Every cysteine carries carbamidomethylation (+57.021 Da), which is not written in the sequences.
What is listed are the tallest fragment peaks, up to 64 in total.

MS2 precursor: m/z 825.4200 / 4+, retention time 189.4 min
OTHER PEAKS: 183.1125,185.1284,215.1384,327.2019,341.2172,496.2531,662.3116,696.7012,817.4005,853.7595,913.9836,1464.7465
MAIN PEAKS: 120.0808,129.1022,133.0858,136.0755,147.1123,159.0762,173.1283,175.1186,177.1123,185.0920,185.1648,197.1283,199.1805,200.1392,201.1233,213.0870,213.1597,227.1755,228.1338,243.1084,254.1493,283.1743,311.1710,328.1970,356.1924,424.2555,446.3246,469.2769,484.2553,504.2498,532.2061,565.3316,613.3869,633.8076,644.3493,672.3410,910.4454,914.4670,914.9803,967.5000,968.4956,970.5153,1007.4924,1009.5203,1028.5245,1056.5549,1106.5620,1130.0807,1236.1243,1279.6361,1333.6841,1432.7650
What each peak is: 120.0808 (imm F) | 129.1022 (y1-18) | 147.1123 (y1) | 228.1338 (internal-VGA) | 243.1084 (b3) | 327.2019 (internal-VGAV) | 328.1970 (a4) | 341.2172 (internal-NLL) | 356.1924 (b4) | 469.2769 (b5) | 504.2498 (y9(2+)) | 532.2061 (internal-PDFGD) | 565.3316 (b6-17) | 672.3410 (y6) | 910.4454 (y8) | 913.9836 (y18(2+)) | 970.5153 (y19(2+)) | 1007.4924 (y9) | 1056.5549 (y21(2+)) | 1106.5620 (y10) | 1130.0807 (y22(2+)) | 1236.1243 (y24(2+)) | 1279.6361 (y25(2+)) | 1333.6841 (y13) | 1432.7650 (y14)
Call: GANLLLSASPDFGDIAVSHVGAVVPTHGFSSFK isolated at M+1, 90%
Observed mass: 3297.651 Da (M+1 peak)

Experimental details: The sample was prepared from Homo sapiens. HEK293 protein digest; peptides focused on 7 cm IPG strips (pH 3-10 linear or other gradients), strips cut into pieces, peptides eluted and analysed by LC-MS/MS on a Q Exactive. Experimental condition: run type: fraction series; strain: HEK293; material: cells; dose: 250 µg peptide; fraction: 05. The digesting enzyme was trypsin. Fragmented by HCD.